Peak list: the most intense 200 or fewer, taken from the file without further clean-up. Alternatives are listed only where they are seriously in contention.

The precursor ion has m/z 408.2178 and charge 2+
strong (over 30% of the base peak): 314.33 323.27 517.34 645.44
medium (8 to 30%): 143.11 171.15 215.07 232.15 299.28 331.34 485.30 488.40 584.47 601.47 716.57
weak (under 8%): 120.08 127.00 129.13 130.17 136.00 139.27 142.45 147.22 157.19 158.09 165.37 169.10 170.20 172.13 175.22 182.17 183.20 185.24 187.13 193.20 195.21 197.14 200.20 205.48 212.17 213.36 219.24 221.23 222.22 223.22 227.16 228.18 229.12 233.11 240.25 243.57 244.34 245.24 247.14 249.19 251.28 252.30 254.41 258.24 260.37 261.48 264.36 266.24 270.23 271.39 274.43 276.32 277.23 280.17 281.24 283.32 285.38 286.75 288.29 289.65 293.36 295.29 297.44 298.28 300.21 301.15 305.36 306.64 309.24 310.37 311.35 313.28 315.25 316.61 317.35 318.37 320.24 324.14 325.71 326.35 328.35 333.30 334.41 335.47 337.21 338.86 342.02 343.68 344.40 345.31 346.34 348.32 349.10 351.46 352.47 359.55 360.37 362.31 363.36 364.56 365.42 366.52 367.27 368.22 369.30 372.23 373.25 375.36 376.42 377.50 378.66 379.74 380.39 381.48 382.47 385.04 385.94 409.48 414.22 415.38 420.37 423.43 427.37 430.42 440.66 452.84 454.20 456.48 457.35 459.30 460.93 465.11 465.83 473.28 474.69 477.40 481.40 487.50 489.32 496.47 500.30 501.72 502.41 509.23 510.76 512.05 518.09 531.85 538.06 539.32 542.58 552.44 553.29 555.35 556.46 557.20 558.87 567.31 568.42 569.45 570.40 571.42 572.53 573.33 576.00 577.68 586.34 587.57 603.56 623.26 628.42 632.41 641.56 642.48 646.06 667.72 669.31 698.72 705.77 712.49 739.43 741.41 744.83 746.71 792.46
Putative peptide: LGC(cam)GPALK
Conf.: 0.55
Also possible: VAQGWVR 0.05
The fragments do not clearly separate these candidates.
Observed mass: 814.421 Da
Peak labels, assuming the first:
* 143.11 = a2+
* 147.22 = y1+
* 171.15 = b2+
* 215.07 = y4++
* 314.33 = y3-NH3+
* 323.27 = y6++
* 331.34 = y3+
* 485.30 = b5+ or y5+
* 556.46 = b6+
* 628.42 = y6-NH3+
* 645.44 = y6+

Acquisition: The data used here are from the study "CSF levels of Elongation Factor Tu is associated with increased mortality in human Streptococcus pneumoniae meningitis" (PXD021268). Organism: Homo sapiens. Sample conditions: material: cerebrospinal fluid; clinical group: pneumococcal meningitis; time: hospital admission, before antibiotics. Protease: trypsin. These are CID spectra acquired on LTQ Orbitrap. Fragment tolerance: 0.5 m/z.